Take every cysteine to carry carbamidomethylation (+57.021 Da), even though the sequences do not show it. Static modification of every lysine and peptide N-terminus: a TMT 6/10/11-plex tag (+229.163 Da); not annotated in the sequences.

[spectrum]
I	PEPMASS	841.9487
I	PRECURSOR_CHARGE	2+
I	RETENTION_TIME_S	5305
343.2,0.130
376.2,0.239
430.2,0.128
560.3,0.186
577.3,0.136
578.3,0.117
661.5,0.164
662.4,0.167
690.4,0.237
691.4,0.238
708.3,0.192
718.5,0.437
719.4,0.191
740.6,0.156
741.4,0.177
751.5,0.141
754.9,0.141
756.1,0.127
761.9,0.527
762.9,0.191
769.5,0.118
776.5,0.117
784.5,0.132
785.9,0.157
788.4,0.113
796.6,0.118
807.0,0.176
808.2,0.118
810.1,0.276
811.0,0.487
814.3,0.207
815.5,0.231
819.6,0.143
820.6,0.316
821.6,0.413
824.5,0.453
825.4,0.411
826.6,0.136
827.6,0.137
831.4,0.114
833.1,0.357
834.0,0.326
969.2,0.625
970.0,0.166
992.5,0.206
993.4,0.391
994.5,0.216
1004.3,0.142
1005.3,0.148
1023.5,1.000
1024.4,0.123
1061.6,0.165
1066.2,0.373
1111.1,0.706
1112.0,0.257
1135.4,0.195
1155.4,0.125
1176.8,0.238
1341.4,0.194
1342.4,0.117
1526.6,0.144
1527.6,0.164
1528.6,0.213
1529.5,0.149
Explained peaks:
| m/z | ion |
|---|---|
| 343.2 | b(1) |
| 430.2 | b(2) |
| 661.5 | y(5) |
| 824.5 | y(6) |
| 833.1 | prec-H2O++ |
| 1023.5 | y(8) |
| 1024.4 | y(8) isotope |
Suggested sequence: LSVMAQYLCNVR
Probability: 80%
Next best: TVWSFGGGDNGK (prob. 5%)
More than one peptide fits the precursor and some of the fragments.
Neutral mass: 1681.883 Da

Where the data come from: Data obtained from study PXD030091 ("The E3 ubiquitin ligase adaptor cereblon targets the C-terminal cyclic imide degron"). The study's record names Homo sapiens and Bos taurus. The study maps C-terminal cyclic imide post-translational modifications in proteins and tests whether the E3 ligase adaptor cereblon recognises them as degrons. Proteomes of tissues (red blood cells, bovine lens) and human cell lines were profiled by TMT-labelled quantitative proteomics to see how cereblon regulates these modifications globally. The proteins underwent trypsin digestion. Run on Orbitrap Fusion Lumos, fragmented with CID. The fragment scans are low resolution (about ±0.5 m/z).